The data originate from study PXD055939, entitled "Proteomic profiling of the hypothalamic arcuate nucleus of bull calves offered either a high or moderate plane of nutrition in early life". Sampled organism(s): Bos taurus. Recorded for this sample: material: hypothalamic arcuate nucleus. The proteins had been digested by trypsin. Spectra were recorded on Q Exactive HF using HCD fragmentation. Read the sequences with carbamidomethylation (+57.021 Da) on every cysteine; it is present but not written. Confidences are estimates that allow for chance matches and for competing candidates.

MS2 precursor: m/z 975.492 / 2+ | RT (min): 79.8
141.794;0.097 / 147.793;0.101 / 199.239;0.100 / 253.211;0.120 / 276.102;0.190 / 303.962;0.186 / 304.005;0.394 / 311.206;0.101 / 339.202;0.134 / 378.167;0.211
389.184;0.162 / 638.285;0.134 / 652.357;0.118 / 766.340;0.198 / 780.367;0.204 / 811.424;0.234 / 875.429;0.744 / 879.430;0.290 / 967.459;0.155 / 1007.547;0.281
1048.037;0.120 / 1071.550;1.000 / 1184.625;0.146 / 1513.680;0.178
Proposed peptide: VDYIM(ox)QLPVPM(ox)DAALNK
P(correct): 90%
Backbone bonds with an ion: 5 of 16
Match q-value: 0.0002
Neutral mass: 1948.969 Da
Residues whose order the peaks leave open: V1-Y3, I4-M5, P8-V9, P10-K17
Assigned peaks:
875.43  y8
1071.55  y10
1184.63  y11
378.17  b3
638.29  b5
766.34  b6
879.43  b7
1007.55  y10-CH4SO
276.10  int(M(ox)Q)
339.20  int(QLP)
389.18  int(IM(ox)Q)